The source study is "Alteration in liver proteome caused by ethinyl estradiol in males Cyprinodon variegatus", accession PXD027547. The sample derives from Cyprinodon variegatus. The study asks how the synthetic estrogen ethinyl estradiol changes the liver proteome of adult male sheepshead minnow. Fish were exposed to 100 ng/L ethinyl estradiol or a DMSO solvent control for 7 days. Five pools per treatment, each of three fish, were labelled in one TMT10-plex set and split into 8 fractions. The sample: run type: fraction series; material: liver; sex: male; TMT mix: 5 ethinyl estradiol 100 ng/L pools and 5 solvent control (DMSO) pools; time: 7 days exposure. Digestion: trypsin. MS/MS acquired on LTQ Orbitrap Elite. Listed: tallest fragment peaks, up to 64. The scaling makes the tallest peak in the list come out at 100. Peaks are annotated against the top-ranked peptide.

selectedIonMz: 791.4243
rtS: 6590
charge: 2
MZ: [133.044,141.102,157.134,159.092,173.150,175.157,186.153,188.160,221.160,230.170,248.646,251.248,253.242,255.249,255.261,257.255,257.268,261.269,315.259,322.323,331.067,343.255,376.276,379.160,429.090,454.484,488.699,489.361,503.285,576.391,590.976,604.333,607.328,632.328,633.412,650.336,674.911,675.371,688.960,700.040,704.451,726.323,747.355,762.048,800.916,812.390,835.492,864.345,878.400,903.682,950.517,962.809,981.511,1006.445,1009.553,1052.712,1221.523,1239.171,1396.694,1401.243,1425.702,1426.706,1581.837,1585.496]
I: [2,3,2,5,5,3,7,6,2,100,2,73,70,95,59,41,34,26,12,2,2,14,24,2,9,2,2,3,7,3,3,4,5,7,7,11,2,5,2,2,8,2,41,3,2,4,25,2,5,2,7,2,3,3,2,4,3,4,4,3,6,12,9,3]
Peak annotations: 376.276 y1 +K(tmt), 489.361 y2 +L, 576.391 y3 +S, 633.412 y4 +G, 704.451 y5 +A, 835.492 y6 +M, 950.517 y7 +N(deam), 343.255 b1 +(tmt)-L, 503.285 b2 +C(cam), 632.328 b3 +E, 747.355 b4 +N(deam), 878.400 b5 +M, 1006.445 b7 +AG, 315.259 a1, 604.333 a3, 1581.837 precursor, 133.044 immonium C(cam), 230.170 cleaved tag
Candidates, best first:
  (tmt)-LC(cam)EN(deam)MAGSLK(tmt) | 99%
Modifications: a TMT 6/10/11-plex tag on the N-terminus, carbamidomethylation on C2, deamidation on N4 and a TMT 6/10/11-plex tag on K10; Chemical formula: C61[13C]8H118N14[15N]2O21S2; Calculated monoisotopic mass: 1580.8308 Da; Precursor mass error: +2.1 ppm; Explained intensity: 34%; Protein match: Catalase (A0A3Q2EEA2); Location: 459-468